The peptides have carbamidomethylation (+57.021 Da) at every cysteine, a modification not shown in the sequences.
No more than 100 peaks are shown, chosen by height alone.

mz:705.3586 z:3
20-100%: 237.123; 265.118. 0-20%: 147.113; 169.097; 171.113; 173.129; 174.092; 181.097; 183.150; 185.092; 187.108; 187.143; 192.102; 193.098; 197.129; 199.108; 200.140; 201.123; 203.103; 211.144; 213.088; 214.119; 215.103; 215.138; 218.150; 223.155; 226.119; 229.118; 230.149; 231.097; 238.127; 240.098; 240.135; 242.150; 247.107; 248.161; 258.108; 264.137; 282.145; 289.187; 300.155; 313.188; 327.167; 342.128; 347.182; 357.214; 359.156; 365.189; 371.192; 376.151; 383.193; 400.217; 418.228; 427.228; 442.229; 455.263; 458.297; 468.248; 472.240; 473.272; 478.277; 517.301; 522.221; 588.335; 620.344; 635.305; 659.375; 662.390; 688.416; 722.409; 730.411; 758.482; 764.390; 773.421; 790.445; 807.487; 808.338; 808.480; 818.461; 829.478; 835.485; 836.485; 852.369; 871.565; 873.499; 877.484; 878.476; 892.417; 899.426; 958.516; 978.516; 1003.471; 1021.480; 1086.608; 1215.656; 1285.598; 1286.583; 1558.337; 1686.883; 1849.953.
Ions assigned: 147.113 [y1]; 218.150 [y2]; 289.187 [y3]; 418.228 [y4]; 517.301 [y5]; 588.335 [y6]; 659.375 [y7]; 730.411 [y8]; 829.478 [y9]; 958.516 [y10]; 1086.608 [y11]; 1215.656 [y12]; 1686.883 [y16]; 1849.953 [y17]; 265.118 [b2]; 899.426 [b7]; 1285.598 [b10]; 200.140 [y2-H2O]; 201.123 [y2-NH3]; 400.217 [y4-H2O]; 247.107 [b2-H2O]; 237.123 [a2]; 171.113 [int(VA)]; 203.103 [int(TE-CO)]; 213.088 [int(TE-H2O)]; 214.119 [int(AAA)]; 229.118 [int(EV)]; 231.097 [int(TE)]; 240.098 [int(EQ-H2O)]; 242.150 [int(QI)]; 258.108 [int(EQ)]; 282.145 [int(EVA-H2O)]; 300.155 [int(EVA)]; 313.188 [int(VAAA)]; 357.214 [int(KEV)]; 359.156 [int(TEQ)]; 371.192 [int(EQI)]; 472.240 [int(TEQI)]; 522.221 [int(YTEQ)]; 238.127 [a2 isotope]
Sequences that fit:
  TYYTEQIEKEVAAAVEAAK	0.99
Formula: C94H148N22O33; Monoisotopic mass: 2113.0579 Da; Mass error: -1.9 ppm; Cleavages seen: 14 of 18; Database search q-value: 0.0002

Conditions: The sample under study is from Verticillium dahliae JR2. Proteolysis: trypsin. Acquisition instrument: Q Exactive HF. Processing: isotope clusters collapsed and converted to charge 1; other peaks left as measured.